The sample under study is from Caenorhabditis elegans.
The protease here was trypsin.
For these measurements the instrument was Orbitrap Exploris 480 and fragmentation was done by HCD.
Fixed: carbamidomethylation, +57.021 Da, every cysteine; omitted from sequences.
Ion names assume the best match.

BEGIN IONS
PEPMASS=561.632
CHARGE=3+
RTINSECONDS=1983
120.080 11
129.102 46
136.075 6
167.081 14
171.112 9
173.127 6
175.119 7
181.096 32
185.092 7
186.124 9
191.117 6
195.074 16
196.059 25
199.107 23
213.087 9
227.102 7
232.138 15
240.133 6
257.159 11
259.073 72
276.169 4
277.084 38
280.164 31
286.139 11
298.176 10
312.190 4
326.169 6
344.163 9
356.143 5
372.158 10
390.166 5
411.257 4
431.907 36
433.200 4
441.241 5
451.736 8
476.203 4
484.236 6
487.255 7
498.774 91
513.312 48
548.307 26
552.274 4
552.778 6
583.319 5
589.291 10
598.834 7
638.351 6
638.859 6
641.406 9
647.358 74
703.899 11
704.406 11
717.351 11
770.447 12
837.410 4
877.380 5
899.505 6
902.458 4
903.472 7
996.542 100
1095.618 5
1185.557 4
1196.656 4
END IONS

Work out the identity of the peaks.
{"y1": 175.119, "y2": 232.138, "y5": 513.312, "y5^2": 257.159, "y6": 641.406, "y7": 770.447, "y9": 996.542, "y9^2": 498.774, "y10": 1095.618, "y10^2": 548.307, "y11": 1196.656, "y11^2": 598.834, "y12^2": 647.358, "y12^3": 431.907, "y13^2": 703.899, "b2": 277.084, "b3": 390.166, "y8-H2O^2": 441.241, "y12-H2O^2": 638.351, "b2-CH4SO": 213.087, "b2-H2O": 259.073, "b3-CH4SO": 326.169, "b3-H2O": 372.158, "int(LG)": 171.112, "int(PT-H2O)": 181.096, "int(PT)": 199.107, "int(PE)": 227.102, "int(PTV-H2O)": 280.164, "int(PTV)": 298.176, "int(LPT)": 312.190, "int(PEE)": 356.143, "int(LPTV)": 411.257, "int(PEEK)": 484.236, "y12-H2O^2 iso1": 638.859, "y13^2 iso1": 704.406}

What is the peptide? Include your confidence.
EM(ox)LPTVPEEKPALGR
Match probability: 99%
Other possibilities: -